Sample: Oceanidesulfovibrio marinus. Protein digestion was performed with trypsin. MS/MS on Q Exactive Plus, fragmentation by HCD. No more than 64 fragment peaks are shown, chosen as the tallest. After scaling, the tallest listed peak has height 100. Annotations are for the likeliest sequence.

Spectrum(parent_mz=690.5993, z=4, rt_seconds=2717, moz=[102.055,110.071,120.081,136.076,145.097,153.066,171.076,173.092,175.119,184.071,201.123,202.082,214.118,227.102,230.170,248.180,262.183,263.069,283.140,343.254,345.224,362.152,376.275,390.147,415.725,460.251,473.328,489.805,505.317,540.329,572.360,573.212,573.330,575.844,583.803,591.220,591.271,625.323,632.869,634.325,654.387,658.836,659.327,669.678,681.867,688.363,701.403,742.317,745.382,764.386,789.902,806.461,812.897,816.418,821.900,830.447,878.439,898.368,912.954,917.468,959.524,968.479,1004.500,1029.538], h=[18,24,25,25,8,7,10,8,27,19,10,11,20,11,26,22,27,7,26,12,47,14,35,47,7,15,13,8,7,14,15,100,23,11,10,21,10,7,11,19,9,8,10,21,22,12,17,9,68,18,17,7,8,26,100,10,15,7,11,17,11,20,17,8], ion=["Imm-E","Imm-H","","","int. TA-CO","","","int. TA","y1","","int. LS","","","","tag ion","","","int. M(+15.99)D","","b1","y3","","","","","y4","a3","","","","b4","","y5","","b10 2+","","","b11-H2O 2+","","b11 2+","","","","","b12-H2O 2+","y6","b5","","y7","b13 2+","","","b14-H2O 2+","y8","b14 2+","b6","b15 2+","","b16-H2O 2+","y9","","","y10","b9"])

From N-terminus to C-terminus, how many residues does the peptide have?
Residues: 25.

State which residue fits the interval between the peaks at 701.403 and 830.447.
The residue mass of glutamate (E) is 129.043, which matches the gap of 129.044.

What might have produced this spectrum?
(+229.16)-LASAEEAGAHTIM(+15.99)DLSTAGDLDGIR - very strong

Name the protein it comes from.
Phosphomethylpyrimidine synthase (thiC, A0ABX6NIP5), residues 85 to 109 (shared; other genes: 1).